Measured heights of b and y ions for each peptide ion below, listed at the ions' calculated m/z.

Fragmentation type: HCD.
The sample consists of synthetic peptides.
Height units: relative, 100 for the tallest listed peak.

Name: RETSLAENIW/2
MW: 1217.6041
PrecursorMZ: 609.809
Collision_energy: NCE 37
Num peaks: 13
205.097 27 y1
286.151 2 b2
318.181 4 y2
329.680 1 b6(2+)
387.199 1 b3
451.222 1 b8(2+)
474.231 8 b4
507.764 3 b9(2+)
587.315 28 b5
658.352 36 b6
787.394 57 b7
901.437 100 b8
1014.521 8 b9

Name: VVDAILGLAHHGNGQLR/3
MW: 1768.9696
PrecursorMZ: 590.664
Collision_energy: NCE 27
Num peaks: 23
175.119 2 y1
199.144 19 b2
288.203 1 y2
314.171 9 b3
385.208 11 b4
391.207 1 y7(2+)
459.736 3 y8(2+)
495.255 2 y9(2+)
498.292 7 b5
551.797 3 y10(2+)
580.308 33 y11(2+)
587.326 1 y5
611.376 2 b6
636.850 41 y12(2+)
644.347 5 y6
693.392 17 y13(2+)
728.910 15 y14(2+)
781.406 5 y7
786.424 100 y15(2+)
835.958 11 y16(2+)
918.465 3 y8
989.502 2 y9
1159.608 1 y11

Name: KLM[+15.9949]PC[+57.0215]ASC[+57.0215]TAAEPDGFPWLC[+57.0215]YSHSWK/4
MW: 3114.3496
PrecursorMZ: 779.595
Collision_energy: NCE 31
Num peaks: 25
147.113 19 y1
242.186 4 b2
333.192 6 y2
389.222 23 b3
402.691 15 b7(2+)
420.224 13 y3
533.230 12 b9(2+)
557.283 9 y4
568.748 6 b10(2+)
593.936 15 y14(3+)
604.267 14 b11(2+)
644.315 18 y5
646.305 6 b5
682.316 60 y10(2+)
717.342 23 b6
755.850 9 y11(2+)
784.361 15 y12(2+)
804.374 32 b7
807.378 20 y6
890.401 100 y14(2+)
964.405 10 b8
967.409 31 y7
1080.493 20 y8
1266.572 11 y9
1363.625 71 y10

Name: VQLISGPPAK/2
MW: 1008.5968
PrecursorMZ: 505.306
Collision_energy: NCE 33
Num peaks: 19
147.113 3 y1
218.150 1 y2
228.134 100 b2
278.658 1 y6(2+)
315.203 6 y3
335.200 1 y7(2+)
341.218 23 b3
391.742 1 y8(2+)
412.255 30 y4
454.302 1 b4
455.771 1 y9(2+)
469.277 22 y5
556.309 45 y6
598.356 1 b6
669.393 29 y7
782.477 56 y8
792.461 1 b8
863.499 1 b9
910.536 2 y9

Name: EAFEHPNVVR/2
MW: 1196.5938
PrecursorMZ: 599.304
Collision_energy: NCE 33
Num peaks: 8
175.119 40 y1
201.087 10 b2
361.209 14 y6(2+)
499.264 16 y8(2+)
534.783 14 y9(2+)
584.352 100 y5
721.410 31 y6
850.453 17 y7

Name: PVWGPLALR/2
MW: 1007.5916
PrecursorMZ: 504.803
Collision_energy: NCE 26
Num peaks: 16
175.119 1 y1
197.128 36 b2
285.192 2 y5(2+)
288.203 1 y2
359.240 1 y3
383.208 7 b3
406.742 4 y7(2+)
440.229 8 b4
456.277 1 y8(2+)
472.324 1 y4
569.377 16 y5
626.398 33 y6
650.366 1 b6
721.403 1 b7
812.478 100 y7
911.546 10 y8

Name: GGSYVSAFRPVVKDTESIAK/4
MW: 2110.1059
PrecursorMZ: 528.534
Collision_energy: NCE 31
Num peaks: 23
115.050 10 b2
147.113 17 y1
202.082 10 b3
218.150 6 y2
365.146 2 b4
418.266 5 y4
446.243 3 y8(2+)
495.777 22 y9(2+)
497.284 4 y13(3+)
520.963 10 y14(3+)
547.309 4 y5
549.974 83 y15(3+)
582.996 100 y16(3+)
593.838 7 y11(2+)
637.351 21 y17(3+)
648.356 9 y6
666.362 11 y18(3+)
745.422 7 y13(2+)
763.383 15 y7
780.941 16 y14(2+)
824.457 61 y15(2+)
873.991 19 y16(2+)
891.478 5 y8

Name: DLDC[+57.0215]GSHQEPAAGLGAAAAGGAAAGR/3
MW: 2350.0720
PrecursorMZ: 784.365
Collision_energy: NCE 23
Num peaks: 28
175.119 6 y1
232.140 9 y2
303.178 7 y3
374.215 10 y4
422.225 5 y11(2+)
445.252 11 y5
450.736 5 y12(2+)
502.273 34 y6
535.789 6 y14(2+)
559.295 100 y7
605.743 5 b11(2+)
630.332 72 y8
641.262 16 b12(2+)
655.352 6 y17(2+)
669.773 32 b13(2+)
701.369 57 y9
726.315 24 b14(2+)
754.825 40 b15(2+)
772.406 38 y10
790.344 62 b16(2+)
825.862 63 b17(2+)
843.443 14 y11
861.381 55 b18(2+)
896.900 34 b19(2+)
900.465 38 y12
989.440 15 b22(2+)
1042.389 11 b9
1338.538 7 b13

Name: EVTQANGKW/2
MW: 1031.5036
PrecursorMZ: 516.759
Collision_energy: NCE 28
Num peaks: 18
205.097 54 y1
229.118 40 b2
330.166 6 b3
333.192 10 y2
352.180 8 y6(2+)
390.214 30 y3
402.704 51 y7(2+)
414.714 3 b8(2+)
452.238 3 y8(2+)
458.225 3 b4
504.257 45 y4
529.262 6 b5
575.294 96 y5
643.305 2 b6
703.352 27 y6
804.400 100 y7
828.421 6 b8
903.468 2 y8

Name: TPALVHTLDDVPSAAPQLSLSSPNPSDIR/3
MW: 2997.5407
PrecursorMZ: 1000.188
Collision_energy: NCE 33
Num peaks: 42
175.119 15 y1
199.108 5 b2
270.145 6 b3
288.203 85 y2
383.229 6 b4
399.709 2 y7(2+)
403.230 5 y3
482.297 6 b5
490.262 2 y4
532.275 23 b10(2+)
581.809 11 b11(2+)
587.315 25 y5
619.356 9 b6
630.335 5 b12(2+)
673.851 3 b13(2+)
701.358 6 y6
709.370 5 b14(2+)
720.404 10 b7
744.888 5 b15(2+)
755.897 27 y14(2+)
798.410 79 y7
833.488 9 b8
857.444 2 b17(2+)
885.442 53 y8
913.986 3 b18(2+)
918.976 2 y18(2+)
948.515 9 b9
972.474 93 y9
1063.542 40 b10
1085.559 31 y10
1162.610 100 b11
1172.591 66 y11
1259.663 2 b12
1285.675 32 y12
1346.695 5 b13
1400.727 4 y27(2+)
1413.733 8 y13
1417.732 13 b14
1488.769 48 b15
1510.786 59 y14
1581.823 4 y15
1836.945 2 y18

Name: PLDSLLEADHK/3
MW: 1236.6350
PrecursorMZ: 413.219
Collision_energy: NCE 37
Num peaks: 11
147.113 23 y1
211.144 60 b2
235.622 3 y4(2+)
284.172 87 y2
326.171 100 b3
399.199 16 y3
413.203 82 b4
470.236 27 y4
526.287 15 b5
599.278 34 y5
712.362 13 y6

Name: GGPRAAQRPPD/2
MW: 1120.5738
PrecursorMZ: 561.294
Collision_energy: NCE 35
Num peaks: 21
115.050 2 b2
212.103 2 b3
231.098 30 y2
255.643 2 b6(2+)
319.672 2 b7(2+)
328.150 100 y3
368.204 14 b4
397.723 51 b8(2+)
439.241 3 b5
446.249 5 b9(2+)
455.746 3 y8(2+)
484.251 10 y4
494.775 5 b10(2+)
504.273 21 y9(2+)
510.278 10 b6
532.783 2 y10(2+)
612.310 10 y5
638.337 16 b7
683.347 29 y6
754.384 36 y7
794.438 15 b8